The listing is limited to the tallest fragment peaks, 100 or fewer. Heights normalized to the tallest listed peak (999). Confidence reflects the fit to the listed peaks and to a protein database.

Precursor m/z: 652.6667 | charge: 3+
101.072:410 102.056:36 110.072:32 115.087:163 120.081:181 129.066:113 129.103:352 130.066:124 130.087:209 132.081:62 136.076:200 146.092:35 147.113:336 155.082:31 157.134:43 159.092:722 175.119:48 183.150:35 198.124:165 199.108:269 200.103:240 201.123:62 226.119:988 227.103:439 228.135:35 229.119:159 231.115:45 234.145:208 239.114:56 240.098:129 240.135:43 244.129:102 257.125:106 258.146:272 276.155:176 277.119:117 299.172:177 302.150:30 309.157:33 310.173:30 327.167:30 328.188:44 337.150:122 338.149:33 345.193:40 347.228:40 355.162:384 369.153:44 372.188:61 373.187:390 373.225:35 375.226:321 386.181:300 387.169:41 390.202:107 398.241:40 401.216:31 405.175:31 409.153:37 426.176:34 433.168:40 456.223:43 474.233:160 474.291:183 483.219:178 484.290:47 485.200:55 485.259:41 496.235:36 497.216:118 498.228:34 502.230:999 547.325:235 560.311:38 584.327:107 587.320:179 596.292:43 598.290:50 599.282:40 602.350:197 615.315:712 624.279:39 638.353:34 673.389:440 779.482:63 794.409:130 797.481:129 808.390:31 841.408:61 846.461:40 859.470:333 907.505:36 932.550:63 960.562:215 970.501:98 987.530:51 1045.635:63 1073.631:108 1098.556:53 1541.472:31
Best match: PQFEIPEQQWAQVVEK
Conf.: 0.99
Mods: none | Elemental formula: C90H134N22O27 | Calculated monoisotopic mass: 1954.9789 Da | Mass error: -0.3 ppm | Cleavages seen: 13 of 15 | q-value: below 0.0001 | Protein's organism: Neurospora crassa
Assigned peaks:
- 101.072: imm. Q
- 102.056: imm. E
- 120.081: imm. F
- 129.103: y1-H2O
- 130.066: y2-NH3^2
- 130.087: y1-NH3
- 147.113: y1
- 159.092: imm. W
- 198.124: a2
- 199.108: PE-CO internal
- 200.103: AQ internal
- 201.123: VE-CO internal
- 226.119: b2
- 227.103: PE internal
- 228.135: QV internal
- 229.119: VE internal
- 257.125: QQ internal
- 258.146: y2-H2O
- 276.155: y2
- 277.119: FE internal
- 299.172: AQV internal
- 328.188: y6-H2O^2
- 337.150: PEQ-H2O internal
- 345.193: a3
- 355.162: PEQ internal
- 373.187: b3
- 375.226: y3
- 386.181: QWA internal
- 387.169: QFE-H2O internal
- 390.202: FEI internal
- 398.241: AQVV internal
- 405.175: QFE internal
- 474.233: a4
- 474.291: y4
- 483.219: PEQQ internal
- 485.200: b4-NH3
- 485.259: y8-H2O^2
- 502.230: b4
- 587.320: a5
- 598.290: b5-NH3
- 602.350: y5
- 615.315: b5
- 673.389: y6
- 841.408: b7
- 859.470: y7
- 970.501: y8-NH3
- 987.530: y8
- 1098.556: y9-NH3

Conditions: Organism of origin: Neurospora crassa. Recorded for this sample: strain: FGSC 2489; genotype: wild type; medium: Vogel's salts, pre-grown on 2% sucrose; treatment: D-galacturonic acid + L-rhamnose; dose: 1 mM each; time: 2 minute. For digestion, trypsin was used. The experiment used Q Exactive as its mass spectrometer.